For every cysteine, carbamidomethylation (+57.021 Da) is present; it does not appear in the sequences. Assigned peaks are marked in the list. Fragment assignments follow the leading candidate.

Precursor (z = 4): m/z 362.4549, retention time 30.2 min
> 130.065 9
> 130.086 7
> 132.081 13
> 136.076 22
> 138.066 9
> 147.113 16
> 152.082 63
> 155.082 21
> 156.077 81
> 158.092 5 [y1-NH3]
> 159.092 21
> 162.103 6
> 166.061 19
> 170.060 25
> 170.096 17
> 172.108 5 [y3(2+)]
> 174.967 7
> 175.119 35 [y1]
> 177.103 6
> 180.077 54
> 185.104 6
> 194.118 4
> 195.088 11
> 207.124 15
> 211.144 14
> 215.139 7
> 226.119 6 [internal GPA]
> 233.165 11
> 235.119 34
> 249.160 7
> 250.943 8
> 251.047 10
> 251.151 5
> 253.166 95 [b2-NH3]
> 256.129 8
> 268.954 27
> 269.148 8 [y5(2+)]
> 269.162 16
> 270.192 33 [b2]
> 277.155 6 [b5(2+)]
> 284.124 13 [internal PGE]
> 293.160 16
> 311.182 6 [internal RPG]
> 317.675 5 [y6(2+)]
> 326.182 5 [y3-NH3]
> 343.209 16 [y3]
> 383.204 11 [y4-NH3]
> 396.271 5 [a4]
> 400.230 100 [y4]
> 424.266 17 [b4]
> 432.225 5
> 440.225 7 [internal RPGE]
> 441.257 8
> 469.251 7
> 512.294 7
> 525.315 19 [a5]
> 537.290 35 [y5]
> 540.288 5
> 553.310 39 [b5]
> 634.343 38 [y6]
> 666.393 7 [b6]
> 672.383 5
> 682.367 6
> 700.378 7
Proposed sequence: LRPGELFPHGPAR (secure)
Modified residues: none
Elemental formula: C66H103N21O16
Calculated monoisotopic mass: 1445.7892 Da
Error: +0.9 ppm
Matched intensity: 44%
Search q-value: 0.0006
Protein: Nidogen 2 (NID2, F6VYL1)
Taxon: Equus caballus
Neutral mass: 1445.790 Da
Order not shown by the fragments: L1-R2, P3-G4, P11-A12

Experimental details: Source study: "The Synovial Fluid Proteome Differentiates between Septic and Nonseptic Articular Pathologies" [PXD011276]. Organism: Equus caballus. Experimental condition: material: synovial fluid; health: osteochondrosis; extract: ProteoMiner low-abundance protein enrichment, on-bead tryptic digest. Cleavage enzyme: trypsin. Acquired on Q Exactive.